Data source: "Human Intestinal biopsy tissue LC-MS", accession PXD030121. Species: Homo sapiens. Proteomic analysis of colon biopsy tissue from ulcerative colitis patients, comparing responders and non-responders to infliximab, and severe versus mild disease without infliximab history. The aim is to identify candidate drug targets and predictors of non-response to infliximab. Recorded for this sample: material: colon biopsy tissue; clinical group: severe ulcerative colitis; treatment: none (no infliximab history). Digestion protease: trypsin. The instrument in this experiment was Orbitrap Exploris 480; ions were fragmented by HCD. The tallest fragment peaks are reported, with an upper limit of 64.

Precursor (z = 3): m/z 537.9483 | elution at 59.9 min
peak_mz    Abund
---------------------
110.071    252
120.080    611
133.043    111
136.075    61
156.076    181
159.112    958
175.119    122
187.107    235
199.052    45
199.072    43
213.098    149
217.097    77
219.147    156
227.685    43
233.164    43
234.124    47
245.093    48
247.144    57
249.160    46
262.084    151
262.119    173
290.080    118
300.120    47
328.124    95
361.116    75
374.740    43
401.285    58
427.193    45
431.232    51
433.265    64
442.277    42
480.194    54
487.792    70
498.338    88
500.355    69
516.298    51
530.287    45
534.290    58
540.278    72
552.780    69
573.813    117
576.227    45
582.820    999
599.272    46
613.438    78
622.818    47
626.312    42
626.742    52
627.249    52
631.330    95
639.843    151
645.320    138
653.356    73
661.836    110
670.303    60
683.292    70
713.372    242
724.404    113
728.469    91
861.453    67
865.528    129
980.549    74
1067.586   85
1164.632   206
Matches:
  SVFNPSDHDLVLIR (prob. 0.90)
Modifications: none | Cleavage: one end was not made by the enzyme | Stretches of unproven order: S1-V2
Peak annotations:
582.820 → y10++
159.112 → a2
120.080 → immonium F
110.071 → immonium H
713.372 → y12++
187.107 → b2
1164.632 → y10
262.119 → internal FN
219.147 → internal VF-CO
639.843 → y11++
865.528 → y7
175.119 → y1
573.813 → y10-H2O++
631.330 → y11-NH3++
728.469 → y6
1067.586 → y9
613.438 → y5
980.549 → y8
500.355 → y4
433.265 → y7++
534.290 → y9++
401.285 → y3
247.144 → internal VF
300.120 → internal PSD
234.124 → internal FN-CO